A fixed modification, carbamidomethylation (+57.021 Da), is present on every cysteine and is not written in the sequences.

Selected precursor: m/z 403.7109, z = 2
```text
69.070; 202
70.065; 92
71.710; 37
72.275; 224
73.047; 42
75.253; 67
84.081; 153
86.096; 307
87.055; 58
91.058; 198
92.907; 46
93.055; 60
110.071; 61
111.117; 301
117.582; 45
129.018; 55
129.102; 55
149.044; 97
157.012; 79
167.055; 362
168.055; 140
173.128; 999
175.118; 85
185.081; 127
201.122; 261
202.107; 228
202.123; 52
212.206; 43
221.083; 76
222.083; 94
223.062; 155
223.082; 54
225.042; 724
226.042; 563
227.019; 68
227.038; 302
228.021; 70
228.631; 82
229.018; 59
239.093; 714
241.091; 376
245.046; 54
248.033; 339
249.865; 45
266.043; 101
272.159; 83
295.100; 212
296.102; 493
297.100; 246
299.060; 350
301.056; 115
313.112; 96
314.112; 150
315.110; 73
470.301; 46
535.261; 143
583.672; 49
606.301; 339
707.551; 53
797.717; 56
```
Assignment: SLAMSAAR (85%); none of these (15%)
Mods: none
Intensity explained: 20%
Bond coverage: 3 of 7
Measured neutral mass: 805.407 Da
Order not fixed by the main ion series: S1-L2, M4-A7
Explained peaks: 86.096: imm(L/I); 173.128: a2; 175.118: y1; 201.122: b2; 272.159: b3; 535.261: y5; 606.301: y6

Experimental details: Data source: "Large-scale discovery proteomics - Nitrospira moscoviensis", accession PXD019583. The sample material stems from Nitrospira moscoviensis. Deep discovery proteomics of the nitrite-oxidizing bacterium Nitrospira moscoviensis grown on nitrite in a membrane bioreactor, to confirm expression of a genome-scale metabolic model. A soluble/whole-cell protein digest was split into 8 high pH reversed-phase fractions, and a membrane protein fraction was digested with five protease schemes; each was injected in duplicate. Experimental condition: run type: fraction series; strain: M-1; genome: NZ_CP011801.1; material: cells; medium: NOB mineral salts medium with nitrite; setting: membrane bioreactor, steady state; extract: soluble protein fraction, high pH reversed-phase fractionated; fraction: high pH fraction 7. The digest was prepared with trypsin. MS instrument: Q Exactive.